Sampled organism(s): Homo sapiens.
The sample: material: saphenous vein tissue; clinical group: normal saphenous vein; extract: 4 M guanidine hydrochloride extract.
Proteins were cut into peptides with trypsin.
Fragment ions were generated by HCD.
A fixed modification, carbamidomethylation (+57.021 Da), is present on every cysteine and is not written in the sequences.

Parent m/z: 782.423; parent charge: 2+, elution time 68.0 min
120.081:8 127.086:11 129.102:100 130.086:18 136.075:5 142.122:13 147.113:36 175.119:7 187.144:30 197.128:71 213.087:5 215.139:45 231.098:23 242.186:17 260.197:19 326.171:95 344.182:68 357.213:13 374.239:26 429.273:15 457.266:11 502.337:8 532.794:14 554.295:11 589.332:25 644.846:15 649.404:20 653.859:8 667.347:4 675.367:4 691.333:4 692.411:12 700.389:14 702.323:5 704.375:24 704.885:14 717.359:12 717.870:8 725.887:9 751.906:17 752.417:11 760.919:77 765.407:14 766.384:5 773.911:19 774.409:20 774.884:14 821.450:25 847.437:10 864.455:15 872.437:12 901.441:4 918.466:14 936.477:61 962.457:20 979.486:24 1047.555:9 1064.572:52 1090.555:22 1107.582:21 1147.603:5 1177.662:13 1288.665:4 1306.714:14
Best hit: ITEIKDGDFK(+43.01)NLK
Confidence: moderate, 70%
Also possible: ITEIK(+43.01)DGDFKNLK (very low, 20%); (+43.01)-ITEIKDGDFKNLK (very low, 10%)
Protein's organism: Homo sapiens
Precursor neutral mass: 1562.831 Da
Peak labels (best match):
120.081 → immonium F
129.102 → y1-H2O
130.086 → y1-NH3
147.113 → y1
187.144 → a2
197.128 → b2-H2O
213.087 → internal-TE-H2O
215.139 → b2
231.098 → internal-TE
242.186 → y2-H2O
260.197 → y2
326.171 → b3-H2O
344.182 → b3
357.213 → y3-NH3
374.239 → y3
429.273 → a4
457.266 → b4
554.295 → y9++
692.411 → y5
700.389 → b6
725.887 → y12++
773.911 → parent-NH3++
774.409 → parent-NH3++ iso1
847.437 → y7-NH3
864.455 → y7
872.437 → b8
962.457 → y8-NH3
979.486 → y8
1090.555 → y9-NH3
1107.582 → y9